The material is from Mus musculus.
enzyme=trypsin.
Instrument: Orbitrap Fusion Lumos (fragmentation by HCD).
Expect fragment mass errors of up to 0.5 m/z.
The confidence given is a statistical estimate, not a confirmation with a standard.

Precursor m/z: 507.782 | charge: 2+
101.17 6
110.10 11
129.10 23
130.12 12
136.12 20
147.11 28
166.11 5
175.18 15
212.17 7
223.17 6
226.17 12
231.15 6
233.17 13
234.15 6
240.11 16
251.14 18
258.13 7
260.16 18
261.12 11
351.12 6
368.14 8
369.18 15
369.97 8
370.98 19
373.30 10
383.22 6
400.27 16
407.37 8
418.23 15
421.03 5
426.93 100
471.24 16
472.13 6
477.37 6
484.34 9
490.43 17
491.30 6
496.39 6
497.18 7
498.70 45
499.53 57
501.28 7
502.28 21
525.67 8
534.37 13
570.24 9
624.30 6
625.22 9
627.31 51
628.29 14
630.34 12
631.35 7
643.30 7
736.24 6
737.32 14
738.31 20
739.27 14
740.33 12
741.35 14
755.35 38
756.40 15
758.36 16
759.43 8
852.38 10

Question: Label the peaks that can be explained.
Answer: 101.17: a1+; 129.10: y1-H2O+; 147.11: y1+; 240.11: b2-NH3+; 251.14: y4++; 260.16: y2+; 368.14: b3-NH3+; 373.30: y3+; 484.34: y4-NH3+; 496.39: b4-H2O+; 497.18: b4-NH3+; 498.70: precursor-H2O++; 501.28: y4+; 624.30: b5-H2O+; 625.22: b5-NH3+; 630.34: y5+; 631.35: y5+ M+1; 737.32: b6-H2O+; 738.31: b6-NH3+; 741.35: y6-NH3+; 755.35: b6+; 756.40: b6+ M+1; 758.36: y6+; 759.43: y6+ M+1

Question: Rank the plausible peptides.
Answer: QQQEQLLK, good, 90%

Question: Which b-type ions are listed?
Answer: b6.